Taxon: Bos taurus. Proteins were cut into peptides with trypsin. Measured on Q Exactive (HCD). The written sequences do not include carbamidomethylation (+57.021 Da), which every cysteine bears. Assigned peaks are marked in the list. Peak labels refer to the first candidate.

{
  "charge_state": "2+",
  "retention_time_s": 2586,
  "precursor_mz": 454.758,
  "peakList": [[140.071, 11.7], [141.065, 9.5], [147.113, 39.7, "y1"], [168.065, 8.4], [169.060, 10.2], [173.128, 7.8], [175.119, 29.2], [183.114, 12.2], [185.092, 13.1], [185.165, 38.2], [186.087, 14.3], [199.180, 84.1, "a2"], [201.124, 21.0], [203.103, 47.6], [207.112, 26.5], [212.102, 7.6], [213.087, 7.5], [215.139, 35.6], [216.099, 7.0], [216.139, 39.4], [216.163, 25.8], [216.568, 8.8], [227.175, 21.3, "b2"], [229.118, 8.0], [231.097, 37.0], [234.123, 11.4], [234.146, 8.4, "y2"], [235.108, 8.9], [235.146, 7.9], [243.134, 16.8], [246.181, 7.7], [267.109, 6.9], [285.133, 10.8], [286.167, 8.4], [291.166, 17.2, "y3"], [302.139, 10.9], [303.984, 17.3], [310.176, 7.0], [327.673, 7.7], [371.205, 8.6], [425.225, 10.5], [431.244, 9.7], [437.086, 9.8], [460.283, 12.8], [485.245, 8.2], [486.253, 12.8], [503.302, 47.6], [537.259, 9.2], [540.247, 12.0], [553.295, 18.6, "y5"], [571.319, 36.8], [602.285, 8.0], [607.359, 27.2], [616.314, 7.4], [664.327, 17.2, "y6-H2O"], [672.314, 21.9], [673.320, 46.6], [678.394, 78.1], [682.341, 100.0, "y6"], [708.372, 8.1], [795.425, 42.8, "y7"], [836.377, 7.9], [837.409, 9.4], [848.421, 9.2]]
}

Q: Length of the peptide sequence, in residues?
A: Length: 8 residues.

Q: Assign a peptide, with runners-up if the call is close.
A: LLEVYGSK (99%)

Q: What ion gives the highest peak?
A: The peak at m/z 682.341 is assigned to y6, which represents the last 6 residues (EVYGSK), charge 1+.

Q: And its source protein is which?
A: Thiamine-triphosphatase (THTPA, Q8MKF1), residues 209 to 216.

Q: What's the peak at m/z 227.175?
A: m/z 227.175 is labelled b2, which refers to the first 2 residues (LL), charge 1+.

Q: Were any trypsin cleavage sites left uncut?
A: No missed cleavages.